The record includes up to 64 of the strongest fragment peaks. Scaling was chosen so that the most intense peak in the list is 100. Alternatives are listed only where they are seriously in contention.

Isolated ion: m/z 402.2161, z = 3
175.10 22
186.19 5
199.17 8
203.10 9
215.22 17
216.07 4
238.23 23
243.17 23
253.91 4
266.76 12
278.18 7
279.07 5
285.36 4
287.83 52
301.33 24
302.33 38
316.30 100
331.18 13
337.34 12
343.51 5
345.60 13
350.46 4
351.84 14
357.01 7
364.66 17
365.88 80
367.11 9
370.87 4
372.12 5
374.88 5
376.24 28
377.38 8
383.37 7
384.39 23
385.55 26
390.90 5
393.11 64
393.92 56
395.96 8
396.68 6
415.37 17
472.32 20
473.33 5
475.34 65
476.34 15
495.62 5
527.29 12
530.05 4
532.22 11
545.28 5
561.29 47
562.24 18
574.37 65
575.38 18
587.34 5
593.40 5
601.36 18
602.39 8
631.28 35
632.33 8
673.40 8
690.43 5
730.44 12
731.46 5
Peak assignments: 376.24 -> y3; 475.34 -> y4; 238.23 -> y4++; 287.83 -> y5++; 673.40 -> y6; 337.34 -> y6++; 186.19 -> b2; 532.22 -> b5; 266.76 -> b5++; 631.28 -> b6; 316.30 -> b6++; 730.44 -> b7; 365.88 -> b7++; 415.37 -> b8++; 574.37 -> y5 or y10++; 377.38 -> y3 isotope; 476.34 -> y4 isotope; 632.33 -> b6 isotope; 731.46 -> b7 isotope
Ranking:
- GKDC(+57.02)AVVVTQK (confidence 99%)
Molecular formula: C50H89N15O17S
Bonds covered: 5 of 10
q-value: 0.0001

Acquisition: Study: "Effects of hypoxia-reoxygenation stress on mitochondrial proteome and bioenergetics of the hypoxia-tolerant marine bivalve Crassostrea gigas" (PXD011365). This sample is of Magallana gigas origin. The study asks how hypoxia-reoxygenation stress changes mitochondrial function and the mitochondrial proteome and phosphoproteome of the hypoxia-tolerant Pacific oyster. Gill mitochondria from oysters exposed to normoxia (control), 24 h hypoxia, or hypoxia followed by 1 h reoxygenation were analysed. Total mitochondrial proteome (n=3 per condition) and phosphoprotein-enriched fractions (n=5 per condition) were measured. Sample details: material: gill mitochondria; extract: phosphoprotein-enriched mitochondrial proteins. The proteins had been digested by trypsin. Fragments were measured at unit resolution, so match them within 0.5 m/z.